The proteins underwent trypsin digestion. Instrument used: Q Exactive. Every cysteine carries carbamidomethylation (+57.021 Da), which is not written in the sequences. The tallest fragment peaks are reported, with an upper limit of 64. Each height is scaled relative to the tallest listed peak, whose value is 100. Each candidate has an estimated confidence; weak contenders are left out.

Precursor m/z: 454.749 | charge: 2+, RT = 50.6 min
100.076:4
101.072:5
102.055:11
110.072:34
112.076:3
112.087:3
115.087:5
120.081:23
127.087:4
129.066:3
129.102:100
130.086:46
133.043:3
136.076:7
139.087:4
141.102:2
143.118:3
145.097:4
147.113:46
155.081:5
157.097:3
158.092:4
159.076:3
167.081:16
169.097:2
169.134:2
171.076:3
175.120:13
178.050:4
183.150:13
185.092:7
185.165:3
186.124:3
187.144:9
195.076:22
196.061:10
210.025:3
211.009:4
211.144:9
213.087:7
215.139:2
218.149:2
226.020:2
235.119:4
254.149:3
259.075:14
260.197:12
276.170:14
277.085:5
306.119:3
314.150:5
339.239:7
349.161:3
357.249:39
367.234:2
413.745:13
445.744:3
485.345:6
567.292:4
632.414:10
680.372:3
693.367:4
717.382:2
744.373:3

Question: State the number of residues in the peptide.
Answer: Length: 7 residues.

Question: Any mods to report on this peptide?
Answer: Yes. The peptide carries the following: oxidation on M2.

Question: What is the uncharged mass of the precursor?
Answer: From (m/z − 1.00728) × 2 we get 907.483 Da.

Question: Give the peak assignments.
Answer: 147.11 [y1 +K], 260.20 [y2 +L], 357.25 [y3 +P], 485.35 [y4 +K], 632.41 [y5 +F], 277.09 [b2 +EM(ox)], 129.10 [y1-H2O], 130.09 [y1-NH3], 339.24 [y3-H2O], 213.09 [b2-CH4SO], 259.08 [b2-H2O], 744.37 [b6-H2O], 102.06 [a1], 445.74 [precursor-H2O++], 120.08 [imm F]

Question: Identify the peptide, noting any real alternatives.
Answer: EM(ox)FKPLK (99%)

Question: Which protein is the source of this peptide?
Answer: ABC transporter, substrate-binding protein, family 7 (L490_4178, A0ABR4RIB3), residues 139 to 145.

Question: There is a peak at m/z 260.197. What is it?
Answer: m/z: 260.197 | Ion: y2 | Description: the last 2 residues (LK), charge 1+

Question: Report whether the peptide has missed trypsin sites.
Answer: It has none.

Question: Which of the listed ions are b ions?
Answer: b2.